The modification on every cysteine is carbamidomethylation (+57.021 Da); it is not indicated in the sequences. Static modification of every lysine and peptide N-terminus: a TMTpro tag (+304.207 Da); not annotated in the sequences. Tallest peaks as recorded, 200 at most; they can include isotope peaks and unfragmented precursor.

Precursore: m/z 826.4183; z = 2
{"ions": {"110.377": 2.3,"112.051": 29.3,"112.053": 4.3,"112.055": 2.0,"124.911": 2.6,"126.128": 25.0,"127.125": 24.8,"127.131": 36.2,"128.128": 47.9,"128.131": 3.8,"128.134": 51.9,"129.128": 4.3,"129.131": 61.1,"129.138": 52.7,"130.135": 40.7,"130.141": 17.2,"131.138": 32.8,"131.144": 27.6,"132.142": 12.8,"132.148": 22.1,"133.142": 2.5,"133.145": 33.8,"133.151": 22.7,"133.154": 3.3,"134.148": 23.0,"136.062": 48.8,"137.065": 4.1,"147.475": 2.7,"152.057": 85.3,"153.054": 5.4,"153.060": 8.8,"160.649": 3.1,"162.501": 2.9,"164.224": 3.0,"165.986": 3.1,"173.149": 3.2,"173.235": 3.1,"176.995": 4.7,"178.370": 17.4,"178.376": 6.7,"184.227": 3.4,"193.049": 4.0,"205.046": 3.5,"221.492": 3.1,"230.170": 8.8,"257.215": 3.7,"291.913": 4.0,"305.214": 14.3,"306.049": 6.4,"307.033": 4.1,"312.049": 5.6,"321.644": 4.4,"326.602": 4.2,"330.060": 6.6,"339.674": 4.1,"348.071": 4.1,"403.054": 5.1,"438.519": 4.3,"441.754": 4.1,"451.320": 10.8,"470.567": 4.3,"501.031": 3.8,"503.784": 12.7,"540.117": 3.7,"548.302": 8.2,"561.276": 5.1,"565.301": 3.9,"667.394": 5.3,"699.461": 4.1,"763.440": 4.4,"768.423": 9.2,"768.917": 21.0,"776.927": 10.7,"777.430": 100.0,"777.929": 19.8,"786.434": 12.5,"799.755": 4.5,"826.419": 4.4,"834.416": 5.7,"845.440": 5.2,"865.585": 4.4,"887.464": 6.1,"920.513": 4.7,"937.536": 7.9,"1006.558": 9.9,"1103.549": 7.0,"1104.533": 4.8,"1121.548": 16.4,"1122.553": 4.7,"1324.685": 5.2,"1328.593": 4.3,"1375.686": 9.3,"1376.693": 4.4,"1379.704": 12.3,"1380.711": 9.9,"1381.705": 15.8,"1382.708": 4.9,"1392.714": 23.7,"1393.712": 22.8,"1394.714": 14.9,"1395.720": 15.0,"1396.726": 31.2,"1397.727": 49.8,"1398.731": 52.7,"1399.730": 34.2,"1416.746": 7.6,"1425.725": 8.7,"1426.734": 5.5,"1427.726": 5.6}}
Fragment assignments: 126.13 tag reporter | 127.13 tag reporter | 127.13 tag reporter | 128.13 tag reporter | 128.13 tag reporter | 128.13 tag reporter | 129.13 tag reporter | 129.13 tag reporter | 129.14 tag reporter | 130.14 tag reporter | 130.14 tag reporter | 131.14 tag reporter | 131.14 tag reporter | 132.14 tag reporter | 132.15 tag reporter | 133.14 tag reporter | 133.15 tag reporter | 133.15 tag reporter | 133.15 tag reporter | 134.15 tag reporter | 305.21 cleaved tag | 451.32 y1 | 503.78 y6-H3PO4 2+ | 548.30 b2 | 667.39 y3 | 777.43 prec-H3PO4 2+ | 777.93 prec-H3PO4 2+ isotope | 826.42 prec 2+ | 887.46 b5-H3PO4 | 920.51 y5-NH3 | 937.54 y5 | 1006.56 y6-H3PO4 | 1103.55 b7-H3PO4 | 1104.53 y6
Best hit: QDS(+79.97)NRSEK [confident]
Modified residues: phosphorylation on S3
Elemental formula: C52[13C]14H113N16[15N]4O26P
Monoisotopic mass: 1650.8224 Da
Protein's organism: Mus musculus
Observed mass: 1650.822 Da

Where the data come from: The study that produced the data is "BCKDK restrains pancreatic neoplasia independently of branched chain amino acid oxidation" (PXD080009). Organism: Mus musculus. Sample details: material: pancreas tissue; extract: phosphopeptide enrichment (Fe-NTA). Digest: trypsin. Recorded with HCD fragmentation (instrument: Orbitrap Fusion Lumos).